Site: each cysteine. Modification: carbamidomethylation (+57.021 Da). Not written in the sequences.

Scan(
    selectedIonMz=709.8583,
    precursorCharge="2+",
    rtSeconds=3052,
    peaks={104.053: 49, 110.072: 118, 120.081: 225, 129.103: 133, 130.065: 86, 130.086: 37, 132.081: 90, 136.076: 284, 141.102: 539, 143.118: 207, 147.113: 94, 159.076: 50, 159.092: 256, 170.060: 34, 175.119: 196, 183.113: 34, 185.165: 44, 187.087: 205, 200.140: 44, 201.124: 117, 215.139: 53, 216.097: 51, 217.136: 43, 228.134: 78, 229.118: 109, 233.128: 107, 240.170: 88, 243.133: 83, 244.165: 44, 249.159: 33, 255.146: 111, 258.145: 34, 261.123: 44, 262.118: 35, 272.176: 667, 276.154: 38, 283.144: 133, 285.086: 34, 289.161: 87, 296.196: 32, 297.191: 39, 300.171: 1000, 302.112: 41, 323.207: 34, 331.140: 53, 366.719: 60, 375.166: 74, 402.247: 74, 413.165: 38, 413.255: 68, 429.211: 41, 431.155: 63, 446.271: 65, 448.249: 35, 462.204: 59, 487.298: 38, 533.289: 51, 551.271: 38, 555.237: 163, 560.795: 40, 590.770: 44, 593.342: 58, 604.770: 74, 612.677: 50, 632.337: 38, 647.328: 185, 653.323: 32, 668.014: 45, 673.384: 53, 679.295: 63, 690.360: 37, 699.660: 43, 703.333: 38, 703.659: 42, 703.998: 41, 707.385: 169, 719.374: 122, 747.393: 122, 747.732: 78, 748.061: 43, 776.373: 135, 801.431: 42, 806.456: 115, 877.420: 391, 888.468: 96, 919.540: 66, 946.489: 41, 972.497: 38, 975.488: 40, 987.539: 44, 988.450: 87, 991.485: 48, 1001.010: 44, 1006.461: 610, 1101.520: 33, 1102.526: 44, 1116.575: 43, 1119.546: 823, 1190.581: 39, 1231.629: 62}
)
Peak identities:
- b(2), 300.171
- y(9), 1119.546
- a(2), 272.176
- y(8), 1006.461
- y(7), 877.420
- imm. W, 159.092
- y(1), 175.119
- y(5), 647.328
- y(6), 776.373
- y(8)-H2O, 988.450
- y(2), 289.161
- IE internal, 243.133
- IN internal, 228.134
- y(3), 402.247
- b(3), 413.255
- IE-CO internal, 215.139
- y(4), 533.289
- imm. M, 104.053
- y(9)-NH3, 1102.526
- IN-CO internal, 200.140
- WIE internal, 429.211
- y(9)-H2O^2, 551.271
- y(10)^2, 653.323
Candidate sequences:
  LWIETENMINR (99%)
Share of listed intensity explained: 46%
Bond coverage: 10 of 10
Taxon: Psylliodes chrysocephalus
Residues whose order the peaks leave open: none

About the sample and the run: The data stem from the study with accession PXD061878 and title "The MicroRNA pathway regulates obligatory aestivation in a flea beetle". The sample was taken from Psylliodes chrysocephalus. The sample: material: whole body, adult females (pool of 4). The digestion used trypsin. Tandem mass spectra were obtained on Q Exactive by means of HCD fragmentation.